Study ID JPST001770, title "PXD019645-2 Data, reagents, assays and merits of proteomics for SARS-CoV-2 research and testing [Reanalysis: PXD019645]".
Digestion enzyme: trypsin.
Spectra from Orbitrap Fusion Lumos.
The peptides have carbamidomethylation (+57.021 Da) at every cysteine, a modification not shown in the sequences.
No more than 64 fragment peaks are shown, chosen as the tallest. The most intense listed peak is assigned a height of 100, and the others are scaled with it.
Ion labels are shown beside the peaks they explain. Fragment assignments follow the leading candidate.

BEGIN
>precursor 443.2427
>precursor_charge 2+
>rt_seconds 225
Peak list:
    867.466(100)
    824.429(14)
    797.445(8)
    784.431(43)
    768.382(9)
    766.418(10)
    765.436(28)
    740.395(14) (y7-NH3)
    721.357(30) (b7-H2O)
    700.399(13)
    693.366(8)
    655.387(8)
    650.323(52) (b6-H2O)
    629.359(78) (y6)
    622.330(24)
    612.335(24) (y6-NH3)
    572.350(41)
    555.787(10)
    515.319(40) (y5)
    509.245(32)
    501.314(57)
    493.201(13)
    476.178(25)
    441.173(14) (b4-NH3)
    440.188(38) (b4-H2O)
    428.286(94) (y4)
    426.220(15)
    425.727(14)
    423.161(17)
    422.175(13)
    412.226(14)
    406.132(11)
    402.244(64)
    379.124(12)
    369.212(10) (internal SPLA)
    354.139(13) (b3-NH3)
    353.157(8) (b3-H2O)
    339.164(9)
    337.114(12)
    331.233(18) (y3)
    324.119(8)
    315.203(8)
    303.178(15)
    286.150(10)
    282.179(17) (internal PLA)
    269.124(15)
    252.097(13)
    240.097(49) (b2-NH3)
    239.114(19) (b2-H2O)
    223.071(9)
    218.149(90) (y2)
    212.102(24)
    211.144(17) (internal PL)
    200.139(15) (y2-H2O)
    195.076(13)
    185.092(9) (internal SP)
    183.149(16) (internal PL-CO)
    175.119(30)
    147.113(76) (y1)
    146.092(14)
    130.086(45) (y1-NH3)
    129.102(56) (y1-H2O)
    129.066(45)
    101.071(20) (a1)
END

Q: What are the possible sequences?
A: QQNSPLAK 0.99

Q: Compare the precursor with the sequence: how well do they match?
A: The expected m/z is 443.2431, making the error -0.8 ppm.

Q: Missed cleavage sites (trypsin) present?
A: The peptide contains none.

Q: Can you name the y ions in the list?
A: y1, y2, y3, y4, y5 and y6.

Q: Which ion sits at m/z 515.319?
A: The signal at m/z 515.319 is annotated y5: the last 5 residues (SPLAK), charge 1+.